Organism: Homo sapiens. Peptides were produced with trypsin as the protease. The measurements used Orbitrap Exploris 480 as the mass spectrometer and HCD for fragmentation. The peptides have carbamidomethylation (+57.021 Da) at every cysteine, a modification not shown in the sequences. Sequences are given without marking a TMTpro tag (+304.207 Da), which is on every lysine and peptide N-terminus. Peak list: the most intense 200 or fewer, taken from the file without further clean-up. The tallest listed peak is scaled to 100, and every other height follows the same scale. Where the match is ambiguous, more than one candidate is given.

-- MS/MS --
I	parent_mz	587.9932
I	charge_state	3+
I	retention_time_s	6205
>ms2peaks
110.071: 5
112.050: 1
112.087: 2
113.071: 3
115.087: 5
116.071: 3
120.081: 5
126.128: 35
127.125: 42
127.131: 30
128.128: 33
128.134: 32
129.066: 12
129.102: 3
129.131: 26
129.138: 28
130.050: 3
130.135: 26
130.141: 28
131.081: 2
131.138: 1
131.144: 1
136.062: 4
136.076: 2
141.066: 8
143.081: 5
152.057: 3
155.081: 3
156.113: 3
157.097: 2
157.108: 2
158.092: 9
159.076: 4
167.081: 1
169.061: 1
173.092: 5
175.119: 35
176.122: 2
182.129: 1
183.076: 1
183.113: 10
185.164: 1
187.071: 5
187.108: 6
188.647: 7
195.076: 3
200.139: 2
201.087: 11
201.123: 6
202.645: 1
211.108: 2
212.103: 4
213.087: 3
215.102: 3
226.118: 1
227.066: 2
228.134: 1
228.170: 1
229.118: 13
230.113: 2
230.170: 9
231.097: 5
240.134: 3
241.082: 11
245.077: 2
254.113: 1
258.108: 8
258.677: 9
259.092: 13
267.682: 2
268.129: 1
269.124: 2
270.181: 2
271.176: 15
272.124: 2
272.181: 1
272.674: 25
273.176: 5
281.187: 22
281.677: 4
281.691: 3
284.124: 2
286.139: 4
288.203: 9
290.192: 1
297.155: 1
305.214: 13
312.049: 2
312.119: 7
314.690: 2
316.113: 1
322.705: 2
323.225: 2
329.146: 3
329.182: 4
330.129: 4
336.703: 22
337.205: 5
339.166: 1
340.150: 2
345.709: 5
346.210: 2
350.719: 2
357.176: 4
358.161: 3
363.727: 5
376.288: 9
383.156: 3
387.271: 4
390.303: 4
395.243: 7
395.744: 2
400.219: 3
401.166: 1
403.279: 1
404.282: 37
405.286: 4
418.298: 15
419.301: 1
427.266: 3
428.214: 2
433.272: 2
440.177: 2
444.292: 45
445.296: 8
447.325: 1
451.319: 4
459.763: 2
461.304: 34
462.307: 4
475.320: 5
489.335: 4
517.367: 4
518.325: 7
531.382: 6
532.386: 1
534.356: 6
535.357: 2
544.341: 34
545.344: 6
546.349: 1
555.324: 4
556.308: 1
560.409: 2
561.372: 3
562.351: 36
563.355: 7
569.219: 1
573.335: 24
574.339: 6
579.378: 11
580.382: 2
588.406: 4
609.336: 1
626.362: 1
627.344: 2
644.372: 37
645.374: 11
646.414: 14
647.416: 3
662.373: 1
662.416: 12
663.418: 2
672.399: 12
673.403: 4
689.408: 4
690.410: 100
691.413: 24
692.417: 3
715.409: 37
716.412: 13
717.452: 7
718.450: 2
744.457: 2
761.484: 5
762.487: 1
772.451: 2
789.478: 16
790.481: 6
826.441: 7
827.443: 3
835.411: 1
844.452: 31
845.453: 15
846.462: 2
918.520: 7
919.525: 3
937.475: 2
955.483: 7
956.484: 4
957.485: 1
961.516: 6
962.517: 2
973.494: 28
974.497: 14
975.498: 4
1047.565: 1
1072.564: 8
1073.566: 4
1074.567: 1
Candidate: VGTQVEEAAEGVLR [very high]
Formula: C69[13C]7H129N19[15N]2O26; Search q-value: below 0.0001; Organism: Homo sapiens; Measured neutral mass: 1760.958 Da; Order taken from the database: none
Assigned peaks: 690.410 b(4) | 444.292 y(4) | 127.125 reporter | 644.372 y(6) | 715.409 y(7) | 404.282 b(1) | 562.351 b(3) | 126.128 reporter | 175.119 y(1) | 544.341 b(3)-H2O | 461.304 b(2) | 128.128 reporter | 128.134 reporter | 844.452 y(8) | 127.131 reporter | 130.141 reporter | 973.494 y(9) | 129.138 reporter | 129.131 reporter | 130.135 reporter | 691.413 b(4) iso1 | 573.335 y(5) | 789.478 b(5) | 845.453 y(8) iso1 | 271.176 y(2)-NH3 | 974.497 y(9) iso1 | 305.214 intact tag | 716.412 y(7) iso1 | 259.092 EE internal | 229.118 VE internal | 662.416 a(4) | 672.399 b(4)-H2O | 645.374 y(6) iso1 | 241.082 EE-H2O internal | 201.087 EA internal | 376.288 a(1) | 158.092 y(1)-NH3 | 288.203 y(2) | 445.296 y(4) iso1 | 258.108 AEG internal | 141.066 GT-H2O internal | 1072.564 y(10) | 955.483 y(9)-H2O | 312.119 EEA-H2O internal | 826.441 y(8)-H2O | 918.520 b(6) | 563.355 b(3) iso1 | 574.339 y(5) iso1 | 545.344 b(3)-H2O iso1 | 201.123 VE-CO internal | 534.356 a(3) | 790.481 b(5) iso1 | 187.071 EG internal | 173.092 EA-CO internal | 231.097 EE-CO internal | 143.081 AA internal | 761.484 a(5) | 115.087 AA-CO internal | 956.484 y(9)-H2O iso1 | 555.324 y(5)-H2O | 1073.566 y(10) iso1 | 405.286 b(1) iso1 | 330.129 EEA internal | 387.271 y(3) | 286.139 EGV internal | 462.307 b(2) iso1 | 673.403 b(4)-H2O iso1 | 357.176 QVE internal | 975.498 y(9) iso2 | 212.103 TQ-H2O internal | 329.182 TQV internal | 159.076 GT internal | 427.266 y(4)-NH3 | 329.146 AAEG internal | 358.161 VEE internal | 692.417 b(4) iso2 | 129.102 GV-CO internal | 827.443 y(8)-H2O iso1 | 919.525 b(6) iso1 | 663.418 a(4) iso1 | 535.357 a(3) iso1 | 112.087 imm. R-NH3 | 772.451 b(5)-NH3 | 272.124 EAA internal | 200.139 QV-CO internal | 131.081 GT-CO internal | 157.097 GV internal | 627.344 y(6)-NH3 | 230.113 TQ internal | 340.150 VEE-H2O internal | 176.122 y(1) iso1 | 270.181 GVL internal | 211.108 VE-H2O internal | 846.462 y(8) iso2 | 157.108 y(1)-H2O | 268.129 EGV-H2O internal | 254.113 EAA-H2O internal | 183.076 EA-H2O internal | 169.061 EG-H2O internal | 131.138 reporter | 957.485 y(9)-H2O iso2 | 556.308 y(5)-NH3 | 339.166 QVE-H2O internal | 272.181 y(2)-NH3 iso1 | 401.166 EEAA internal | 131.144 reporter | 228.134 QV internal | 1074.567 y(10) iso2 | 626.362 y(6)-H2O | 1047.565 b(7) | 762.487 a(5) iso1 | 546.349 b(3)-H2O iso2